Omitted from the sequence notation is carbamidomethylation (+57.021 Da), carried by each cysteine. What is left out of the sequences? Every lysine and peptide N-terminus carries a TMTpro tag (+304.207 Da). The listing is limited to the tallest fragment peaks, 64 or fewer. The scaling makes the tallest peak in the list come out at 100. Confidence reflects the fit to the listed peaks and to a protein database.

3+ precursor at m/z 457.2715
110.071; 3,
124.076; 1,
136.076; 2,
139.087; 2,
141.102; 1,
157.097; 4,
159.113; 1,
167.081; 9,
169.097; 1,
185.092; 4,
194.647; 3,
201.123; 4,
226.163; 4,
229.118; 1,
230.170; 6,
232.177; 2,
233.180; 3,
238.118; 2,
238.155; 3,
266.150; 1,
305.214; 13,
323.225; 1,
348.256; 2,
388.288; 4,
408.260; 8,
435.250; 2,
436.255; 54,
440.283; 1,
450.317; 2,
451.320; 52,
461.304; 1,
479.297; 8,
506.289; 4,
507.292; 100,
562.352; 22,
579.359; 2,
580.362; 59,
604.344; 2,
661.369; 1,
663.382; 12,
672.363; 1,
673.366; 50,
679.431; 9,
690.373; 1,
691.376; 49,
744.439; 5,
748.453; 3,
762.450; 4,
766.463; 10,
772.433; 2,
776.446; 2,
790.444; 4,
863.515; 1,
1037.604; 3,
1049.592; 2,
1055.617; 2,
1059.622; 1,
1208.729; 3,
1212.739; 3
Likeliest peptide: MAPSVEK, probability 99%
Bond coverage: 6 of 6
Observed mass: 1368.793 Da
Peak labels: 141.102 [internal AP-CO] | 157.097 [internal PS-CO] | 167.081 [internal PS-H2O] | 169.097 [internal AP] | 185.092 [internal PS] | 201.123 [internal VE-CO] | 226.163 [y1^2] | 229.118 [internal VE] | 305.214 [cleaved tag] | 408.260 [a1] | 436.255 [b1] | 451.320 [y1] | 479.297 [a2] | 507.292 [b2] | 562.352 [y2-H2O] | 580.362 [y2] | 604.344 [b3] | 663.382 [a4] | 673.366 [b4-H2O] | 679.431 [y3] | 691.376 [b4] | 748.453 [y4-H2O] | 762.450 [a5] | 766.463 [y4] | 772.433 [b5-H2O] | 790.444 [b5] | 863.515 [y5]

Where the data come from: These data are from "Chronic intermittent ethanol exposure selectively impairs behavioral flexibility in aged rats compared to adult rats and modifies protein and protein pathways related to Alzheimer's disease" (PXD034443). Derived from Rattus norvegicus. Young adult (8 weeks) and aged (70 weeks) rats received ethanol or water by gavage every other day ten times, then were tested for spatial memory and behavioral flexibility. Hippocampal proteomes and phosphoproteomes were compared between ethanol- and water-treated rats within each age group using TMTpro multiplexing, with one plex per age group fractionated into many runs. The sample: material: hippocampus; time: aged (70 weeks old at start); tmt mix: ethanol gavage and water gavage rats; fraction: 6. The proteins underwent trypsin digestion. The measurements were made on Q Exactive HF.